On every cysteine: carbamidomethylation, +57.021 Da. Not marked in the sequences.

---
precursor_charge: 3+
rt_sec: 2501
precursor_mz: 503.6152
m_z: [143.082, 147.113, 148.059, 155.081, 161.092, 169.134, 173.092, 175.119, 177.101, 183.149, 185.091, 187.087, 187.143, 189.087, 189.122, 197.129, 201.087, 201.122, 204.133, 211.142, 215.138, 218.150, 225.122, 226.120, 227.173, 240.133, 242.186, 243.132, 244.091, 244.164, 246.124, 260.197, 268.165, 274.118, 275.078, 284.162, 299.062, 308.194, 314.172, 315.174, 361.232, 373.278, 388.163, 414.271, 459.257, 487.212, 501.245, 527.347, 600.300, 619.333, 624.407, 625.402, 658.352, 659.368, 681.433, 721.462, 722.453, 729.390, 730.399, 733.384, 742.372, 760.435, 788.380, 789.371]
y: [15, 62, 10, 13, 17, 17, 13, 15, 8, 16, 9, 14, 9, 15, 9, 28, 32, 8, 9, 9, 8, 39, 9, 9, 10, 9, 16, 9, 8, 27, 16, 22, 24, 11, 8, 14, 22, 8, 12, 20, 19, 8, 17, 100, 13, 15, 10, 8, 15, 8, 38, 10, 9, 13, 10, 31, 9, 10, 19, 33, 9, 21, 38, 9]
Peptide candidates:
#1 STLKENDPPIPVAK (0.99)
Modified residues: none
Molecular formula: C67H113N17O22
Mass error: -0.6 ppm
Matched intensity: 39%
Observed mass: 1507.824 Da
Cleavage: one end was not made by the enzyme
Order not shown by the fragments: S1-T2, L3-D7, P9-I10, P11-V12
Marked peaks:
- y(1), 147.113
- a(2), 161.092
- b(2), 189.087
- y(2)-NH3, 201.122
- y(2), 218.150
- internal PVA, 268.165
- b(3)-H2O, 284.162
- internal PPI, 308.194
- y(7)(2+), 361.232
- y(4), 414.271
- internal KEND, 487.212
- y(6), 624.407
- y(7), 721.462
- b(7), 788.380

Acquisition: The sample was sourced from Equus caballus. Cleavage enzyme: trypsin. Ion dissociation was performed by HCD.